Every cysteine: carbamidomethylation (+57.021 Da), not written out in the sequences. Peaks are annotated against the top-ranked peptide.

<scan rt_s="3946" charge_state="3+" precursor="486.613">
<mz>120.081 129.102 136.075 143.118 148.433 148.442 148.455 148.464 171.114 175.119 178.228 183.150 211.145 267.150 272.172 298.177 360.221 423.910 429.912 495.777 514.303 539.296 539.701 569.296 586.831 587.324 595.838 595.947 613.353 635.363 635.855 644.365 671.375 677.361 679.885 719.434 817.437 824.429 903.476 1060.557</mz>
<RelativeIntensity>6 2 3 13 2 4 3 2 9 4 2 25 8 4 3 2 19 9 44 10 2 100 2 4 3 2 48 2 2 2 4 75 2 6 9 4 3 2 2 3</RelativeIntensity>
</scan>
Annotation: 175.119 (y1 +R), 719.434 (y5), 360.221 (y5++), 495.777 (y8++ +GVD), 539.296 (y9++ +S), 595.838 (y10++ +L), 644.365 (y11++ +P), 429.912 (y11+++), 679.885 (y12++ +A), 171.114 (b2 +VA), 817.437 (y6-NH3), 1060.557 (y9-NH3), 586.831 (y10-H2O++), 587.324 (y10-NH3++), 635.363 (y11-H2O++), 635.855 (y11-NH3++), 671.375 (y12-NH3++), 143.118 (a2), 183.150 (int. PL-CO), 211.145 (int. PL), 298.177 (int. PLS), 569.296 (int. PLSGVD), 120.081 (Imm-F)
Sequences that fit:
* VAPLSGVDFQLRR (near certain)
Modified residues: none
Theoretical neutral mass: 1456.8150 Da
Share of listed intensity explained: 89%
Cleavages seen: 7 of 12
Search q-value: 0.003
Precursor neutral mass: 1456.817 Da

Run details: Proteolysis was carried out with trypsin. Setup: Orbitrap Fusion Lumos, HCD.